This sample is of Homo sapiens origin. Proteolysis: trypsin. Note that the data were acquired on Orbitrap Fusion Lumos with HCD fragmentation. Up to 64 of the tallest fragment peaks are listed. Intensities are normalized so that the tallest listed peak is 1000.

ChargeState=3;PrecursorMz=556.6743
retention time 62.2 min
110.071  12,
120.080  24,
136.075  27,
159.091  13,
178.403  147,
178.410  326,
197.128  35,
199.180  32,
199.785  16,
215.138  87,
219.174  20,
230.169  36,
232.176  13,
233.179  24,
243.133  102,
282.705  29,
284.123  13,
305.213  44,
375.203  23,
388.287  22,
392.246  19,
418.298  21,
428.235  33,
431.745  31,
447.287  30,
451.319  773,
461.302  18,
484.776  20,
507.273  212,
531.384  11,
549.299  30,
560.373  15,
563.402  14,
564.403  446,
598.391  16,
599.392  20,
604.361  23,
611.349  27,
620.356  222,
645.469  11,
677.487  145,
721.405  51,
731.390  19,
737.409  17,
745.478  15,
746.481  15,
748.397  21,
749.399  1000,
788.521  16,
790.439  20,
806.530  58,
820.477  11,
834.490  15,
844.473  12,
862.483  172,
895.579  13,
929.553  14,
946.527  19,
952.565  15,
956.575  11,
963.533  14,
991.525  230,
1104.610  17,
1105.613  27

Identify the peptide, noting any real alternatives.
[TMTpro]-SDLEIELLK[TMTpro]
Posterior probability: 0.99

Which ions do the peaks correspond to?
215.138  internal LE-CO
243.133  internal LE
282.705  y2++
305.213  tag ion
392.246  b1
451.319  y1
507.273  b2
564.403  y2
620.356  b3
677.487  y3
721.405  a4
731.390  b4-H2O
749.399  b4
788.521  y4-H2O
806.530  y4
834.490  a5
844.473  b5-H2O
862.483  b5
963.533  a6
991.525  b6
1104.610  b7

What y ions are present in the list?
y1, y2, y3 and y4.

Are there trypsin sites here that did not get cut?
It has none.

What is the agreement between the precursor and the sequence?
From the calculated m/z, 556.6740, an error of +0.5 ppm follows.

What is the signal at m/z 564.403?
The peak at m/z 564.403 is y2: the last 2 residues (LK), charge 1+.